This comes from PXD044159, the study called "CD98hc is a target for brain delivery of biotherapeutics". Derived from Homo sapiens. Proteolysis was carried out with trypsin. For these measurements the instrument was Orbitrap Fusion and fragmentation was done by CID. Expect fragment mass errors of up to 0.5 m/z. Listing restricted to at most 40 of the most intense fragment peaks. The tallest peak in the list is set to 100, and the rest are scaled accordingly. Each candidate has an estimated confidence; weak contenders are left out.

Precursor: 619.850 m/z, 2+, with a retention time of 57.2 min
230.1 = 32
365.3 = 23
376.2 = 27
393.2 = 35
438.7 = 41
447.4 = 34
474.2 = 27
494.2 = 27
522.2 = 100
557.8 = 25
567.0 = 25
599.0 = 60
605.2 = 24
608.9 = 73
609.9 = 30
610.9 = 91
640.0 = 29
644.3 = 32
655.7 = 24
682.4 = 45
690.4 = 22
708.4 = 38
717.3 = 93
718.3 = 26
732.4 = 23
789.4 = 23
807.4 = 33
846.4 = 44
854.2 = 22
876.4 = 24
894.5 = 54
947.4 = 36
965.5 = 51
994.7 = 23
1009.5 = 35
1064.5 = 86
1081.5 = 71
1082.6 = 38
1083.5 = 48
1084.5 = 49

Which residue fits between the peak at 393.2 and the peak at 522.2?
Observed difference: 129.0. Matching residue: glutamate (E). Residue mass: 129.0.

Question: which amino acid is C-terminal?
R, arginine.

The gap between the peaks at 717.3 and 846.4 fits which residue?
The spacing of 129.1 matches glutamate (E), whose residue mass is 129.0.

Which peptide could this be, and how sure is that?
[+229.1629]-YEVSVSAVR [99%]

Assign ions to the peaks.
717.3 is y7+, 846.4 is y8+ +E, 393.2 is b1+ +[+229.1629]-Y, 522.2 is b2+ +E, 708.4 is b4+ +VS, 807.4 is b5+ +V, 894.5 is b6+ +S, 965.5 is b7+ +A, 1064.5 is b8+ +V, 690.4 is b4-H2O+, 789.4 is b5-H2O+, 876.4 is b6-H2O+, 365.3 is a1+, 494.2 is a2+, 610.9 is parent-H2O++, 718.3 is y7+ isotope

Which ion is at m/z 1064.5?
For m/z 1064.5, the assignment is b8+: the first 8 residues (YEVSVSAV), charge 1+.

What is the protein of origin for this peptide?
Tenascin-R (TNR, Q92752), residues 570 to 578.